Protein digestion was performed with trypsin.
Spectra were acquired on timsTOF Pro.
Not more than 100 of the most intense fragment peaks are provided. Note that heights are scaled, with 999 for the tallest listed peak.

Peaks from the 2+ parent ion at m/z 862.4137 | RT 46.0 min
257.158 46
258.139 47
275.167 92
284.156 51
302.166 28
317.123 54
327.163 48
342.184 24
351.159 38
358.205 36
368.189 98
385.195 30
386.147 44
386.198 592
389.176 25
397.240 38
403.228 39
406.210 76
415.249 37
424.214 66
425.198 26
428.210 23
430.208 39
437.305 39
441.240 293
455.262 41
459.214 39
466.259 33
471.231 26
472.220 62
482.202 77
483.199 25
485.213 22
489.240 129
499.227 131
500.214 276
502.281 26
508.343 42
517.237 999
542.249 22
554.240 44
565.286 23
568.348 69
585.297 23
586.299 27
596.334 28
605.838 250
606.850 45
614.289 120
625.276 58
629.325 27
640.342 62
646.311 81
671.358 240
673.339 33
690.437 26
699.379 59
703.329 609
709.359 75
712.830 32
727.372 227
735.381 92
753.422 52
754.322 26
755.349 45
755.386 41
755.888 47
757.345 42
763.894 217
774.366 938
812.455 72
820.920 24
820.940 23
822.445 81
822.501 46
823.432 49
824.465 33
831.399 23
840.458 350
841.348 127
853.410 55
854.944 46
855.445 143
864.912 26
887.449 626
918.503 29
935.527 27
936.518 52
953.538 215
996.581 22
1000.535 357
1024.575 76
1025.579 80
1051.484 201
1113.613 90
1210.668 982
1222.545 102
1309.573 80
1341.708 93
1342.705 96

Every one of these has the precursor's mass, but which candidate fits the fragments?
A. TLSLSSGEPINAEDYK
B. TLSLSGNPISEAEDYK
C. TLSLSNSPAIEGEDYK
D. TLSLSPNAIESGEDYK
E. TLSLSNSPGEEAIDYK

B, namely TLSLSGNPISEAEDYK. The matched b and y ions number 9 for A, 13 for B, 9 for C, 8 for D and 7 for E.

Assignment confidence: almost certain
Ions assigned:
y3 425.198
y4 554.240
y5 625.276
y6 754.322
y7 841.348
y9 1051.484
y11 1222.545
y12 1309.573
y14^2 755.349
b3 302.166
b4 415.249
b5 502.281
b7 673.339
y9-18^2 517.237
b3-18 284.156
b4-18 397.240
parent-18^2 853.410
internal-LSG 258.139